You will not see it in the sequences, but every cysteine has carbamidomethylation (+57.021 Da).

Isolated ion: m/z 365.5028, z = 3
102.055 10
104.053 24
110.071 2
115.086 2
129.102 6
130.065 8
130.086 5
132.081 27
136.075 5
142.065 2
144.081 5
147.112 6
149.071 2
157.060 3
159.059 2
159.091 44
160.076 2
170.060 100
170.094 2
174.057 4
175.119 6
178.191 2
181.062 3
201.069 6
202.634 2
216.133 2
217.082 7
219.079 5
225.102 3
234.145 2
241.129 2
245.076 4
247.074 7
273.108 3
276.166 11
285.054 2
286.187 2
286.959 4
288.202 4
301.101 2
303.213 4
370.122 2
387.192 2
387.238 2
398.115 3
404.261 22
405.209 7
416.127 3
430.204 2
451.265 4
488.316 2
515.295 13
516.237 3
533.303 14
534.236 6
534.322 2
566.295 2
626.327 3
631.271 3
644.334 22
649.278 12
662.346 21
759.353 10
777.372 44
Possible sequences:
1. WMDEETRK (99%)
Elemental formula: C46H71N13O16S
Monoisotopic mass: 1093.4862 Da
Cleavages seen: 6 of 7
Observed mass: 1093.487 Da
Peak annotations:
147.11,y1+
303.21,y2+
404.26,y3+
202.63,y3++
533.30,y4+
662.35,y5+
777.37,y6+
129.10,y1-H2O+
130.09,y1-NH3+
286.19,y2-NH3+
387.24,y3-NH3+
515.30,y4-H2O+
644.33,y5-H2O+
217.08,internal DE-CO
219.08,internal MD-CO
245.08,internal DE
247.07,internal MD
516.24,internal EETR
102.06,imm. E
104.05,imm. M
159.09,imm. W

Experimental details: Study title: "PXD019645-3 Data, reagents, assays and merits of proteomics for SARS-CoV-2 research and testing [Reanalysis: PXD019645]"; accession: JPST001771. Conditions of this sample: material: cells. Protein digestion was performed with trypsin. The spectra were recorded on Orbitrap Fusion Lumos.